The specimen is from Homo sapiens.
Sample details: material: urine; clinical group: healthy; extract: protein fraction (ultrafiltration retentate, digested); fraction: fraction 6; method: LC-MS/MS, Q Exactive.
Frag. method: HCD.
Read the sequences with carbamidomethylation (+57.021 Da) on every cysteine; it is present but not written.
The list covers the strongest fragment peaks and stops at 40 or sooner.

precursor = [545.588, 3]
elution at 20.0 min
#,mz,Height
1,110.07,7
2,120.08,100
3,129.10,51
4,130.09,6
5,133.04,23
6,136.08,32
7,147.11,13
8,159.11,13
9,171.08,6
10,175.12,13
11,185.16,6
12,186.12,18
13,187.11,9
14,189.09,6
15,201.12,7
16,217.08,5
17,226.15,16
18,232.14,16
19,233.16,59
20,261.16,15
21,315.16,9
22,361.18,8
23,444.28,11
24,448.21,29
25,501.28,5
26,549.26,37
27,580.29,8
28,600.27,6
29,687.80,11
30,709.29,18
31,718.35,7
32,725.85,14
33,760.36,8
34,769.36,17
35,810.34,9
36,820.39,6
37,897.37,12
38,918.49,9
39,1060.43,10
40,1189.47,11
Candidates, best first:
#1 FLGKEYSTCTSEGR | high
Mods: only the fixed ones | Monoisotopic mass: 1633.7406 Da | Explained intensity: 67% | Protein: Matrix metalloproteinase-9 (MMP9, P14780) | Position in protein: 353-366 | Protein's organism: Homo sapiens
Fragment ions:
imm F 120.08
imm C(cam) 133.04
imm Y 136.08
int(ST-H2O) 171.08
y1 175.12
int(GK) 186.12
int(ST) 189.09
int(SE) 217.08
y2 232.14
a2 233.16
b2 261.16
int(GKE) 315.16
y3 361.18
y4 448.21
y5 549.26
y12^2+ 687.80
y6 709.29
y7 810.34
y8 897.37
y9 1060.43
y10 1189.47